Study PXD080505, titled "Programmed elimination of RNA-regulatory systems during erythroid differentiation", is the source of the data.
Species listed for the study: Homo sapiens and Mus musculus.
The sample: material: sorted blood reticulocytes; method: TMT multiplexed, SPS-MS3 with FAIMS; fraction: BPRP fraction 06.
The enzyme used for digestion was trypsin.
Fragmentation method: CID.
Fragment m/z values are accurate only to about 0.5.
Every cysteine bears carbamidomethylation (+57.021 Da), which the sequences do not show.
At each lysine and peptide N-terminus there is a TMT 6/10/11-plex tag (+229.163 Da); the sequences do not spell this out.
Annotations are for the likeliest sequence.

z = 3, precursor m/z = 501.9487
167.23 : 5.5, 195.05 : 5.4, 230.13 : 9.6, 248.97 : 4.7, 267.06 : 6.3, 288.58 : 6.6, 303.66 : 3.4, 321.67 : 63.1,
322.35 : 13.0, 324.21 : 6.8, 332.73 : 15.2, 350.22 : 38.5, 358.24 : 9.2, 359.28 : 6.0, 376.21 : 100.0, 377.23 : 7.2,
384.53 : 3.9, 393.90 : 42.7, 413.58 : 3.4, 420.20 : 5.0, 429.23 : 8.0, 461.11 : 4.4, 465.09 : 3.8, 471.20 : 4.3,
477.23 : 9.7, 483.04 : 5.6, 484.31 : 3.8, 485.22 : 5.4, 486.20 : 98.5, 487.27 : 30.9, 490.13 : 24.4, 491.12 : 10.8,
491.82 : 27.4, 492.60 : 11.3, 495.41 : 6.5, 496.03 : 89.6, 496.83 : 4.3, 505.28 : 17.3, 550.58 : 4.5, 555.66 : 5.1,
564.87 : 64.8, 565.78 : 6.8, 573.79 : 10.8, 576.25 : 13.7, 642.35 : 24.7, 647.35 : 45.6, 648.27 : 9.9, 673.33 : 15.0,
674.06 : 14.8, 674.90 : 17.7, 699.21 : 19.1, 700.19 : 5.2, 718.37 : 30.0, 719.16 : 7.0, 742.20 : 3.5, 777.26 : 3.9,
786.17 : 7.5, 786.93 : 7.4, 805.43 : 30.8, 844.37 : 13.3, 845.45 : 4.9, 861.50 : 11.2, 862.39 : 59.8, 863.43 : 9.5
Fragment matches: [(376.21, "y1 +K"), (642.35, "y3 +HE"), (321.67, "y3 2+"), (350.22, "y4 2+ +G"), (393.90, "y5 2+ +S"), (429.23, "y6 2+ +A"), (573.79, "y9 2+ +FAA"), (358.24, "b1 +Q"), (576.25, "b3 +FA"), (647.35, "b4 +A"), (718.37, "b5 +A"), (805.43, "b6 +S"), (862.39, "b7 +G"), (564.87, "b9 2+ +HE"), (844.37, "b7-H2O"), (477.23, "a2"), (505.28, "y2 or b2"), (496.03, "precursor-H2O 3+"), (377.23, "y1 iso1"), (648.27, "b4 iso1"), (863.43, "b7 iso1")]
Proposed peptide: QFAAASGHEK
Assignment confidence: secure, 99%
Alternative assignments: -
Chemical formula: C61[13C]8H108N16[15N]2O19; Share of listed intensity explained: 60%; Backbone bonds with an ion: 7 of 9; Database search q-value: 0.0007; Neutral mass: 1502.824 Da